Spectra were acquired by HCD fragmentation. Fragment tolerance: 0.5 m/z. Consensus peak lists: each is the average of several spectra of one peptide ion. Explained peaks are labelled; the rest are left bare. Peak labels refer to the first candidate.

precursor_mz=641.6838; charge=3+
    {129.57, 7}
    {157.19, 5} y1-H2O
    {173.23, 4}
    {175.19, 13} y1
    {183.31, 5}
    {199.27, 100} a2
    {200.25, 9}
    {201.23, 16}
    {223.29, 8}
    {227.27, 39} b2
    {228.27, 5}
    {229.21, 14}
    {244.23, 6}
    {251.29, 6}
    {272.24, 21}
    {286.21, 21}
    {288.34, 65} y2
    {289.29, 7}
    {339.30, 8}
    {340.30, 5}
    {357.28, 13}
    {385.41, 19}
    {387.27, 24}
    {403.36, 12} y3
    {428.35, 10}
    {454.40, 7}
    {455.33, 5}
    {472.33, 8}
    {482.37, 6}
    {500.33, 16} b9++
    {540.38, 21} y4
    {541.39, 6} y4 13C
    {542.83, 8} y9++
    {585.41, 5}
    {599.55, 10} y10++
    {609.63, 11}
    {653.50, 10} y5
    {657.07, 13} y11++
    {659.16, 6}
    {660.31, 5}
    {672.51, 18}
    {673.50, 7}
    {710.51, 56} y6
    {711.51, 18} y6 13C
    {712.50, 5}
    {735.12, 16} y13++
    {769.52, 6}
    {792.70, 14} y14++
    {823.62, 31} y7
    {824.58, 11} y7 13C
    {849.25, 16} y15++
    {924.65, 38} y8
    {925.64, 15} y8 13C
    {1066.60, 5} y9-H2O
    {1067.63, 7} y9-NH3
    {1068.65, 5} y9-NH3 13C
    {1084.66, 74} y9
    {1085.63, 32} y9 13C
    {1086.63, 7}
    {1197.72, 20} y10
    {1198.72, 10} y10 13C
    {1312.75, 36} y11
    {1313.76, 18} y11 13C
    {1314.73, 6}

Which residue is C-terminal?
Arginine (R).

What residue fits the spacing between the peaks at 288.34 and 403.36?
The step is 115.02; aspartate (D) has residue mass 115.03 and matches it.

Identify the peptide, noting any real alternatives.
IIIDGVDIC[+57.0215]TLGLHDLR
Match probability: 99%